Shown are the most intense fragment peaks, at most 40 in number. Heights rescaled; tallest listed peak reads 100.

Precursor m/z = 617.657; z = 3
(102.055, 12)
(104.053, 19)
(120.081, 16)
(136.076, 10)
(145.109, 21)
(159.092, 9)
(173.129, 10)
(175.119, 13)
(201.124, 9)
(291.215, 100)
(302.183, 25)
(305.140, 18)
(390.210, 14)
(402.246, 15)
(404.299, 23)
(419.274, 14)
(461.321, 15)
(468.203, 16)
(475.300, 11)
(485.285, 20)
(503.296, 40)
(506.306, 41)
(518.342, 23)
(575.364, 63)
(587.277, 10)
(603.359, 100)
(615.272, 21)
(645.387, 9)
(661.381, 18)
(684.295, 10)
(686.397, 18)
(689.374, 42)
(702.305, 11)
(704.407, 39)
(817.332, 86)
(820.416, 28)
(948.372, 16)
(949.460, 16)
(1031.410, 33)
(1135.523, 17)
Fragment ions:
ion	m/z
y1 +K[+144.1021]	291.215
y2 +Q	419.274
y3 +S	506.306
y4 +P	603.359
y4^2+	302.183
b3 +[+144.1021]-TGS	390.210
b4 +L	503.296
b5 +W	689.374
b6 +M	820.416
b7 +E	949.460
b9 +EG	1135.523
y2-17	402.246
b4-18	485.285
a4	475.300
a5	661.381
SL-28 internal	173.129
SL internal	201.124
immonium E	102.055
immonium M	104.053
immonium W	159.092
whole tag	145.109
Possible peptides: {"[+144.1021]-TGSLWMEEGLPSQK[+144.1021]": 0.99}
Explained intensity: 56%; Bonds covered: 10 of 13; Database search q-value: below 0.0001; Stretches of unproven order: T1-S3, E8-G9

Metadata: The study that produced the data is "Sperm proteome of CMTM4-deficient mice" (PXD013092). Organism(s): Mus musculus. Sample conditions: material: sperm; itraq mix: Cmtm4 knockout and wild type. The protease used was trypsin. The experiment used Q Exactive as its mass spectrometer.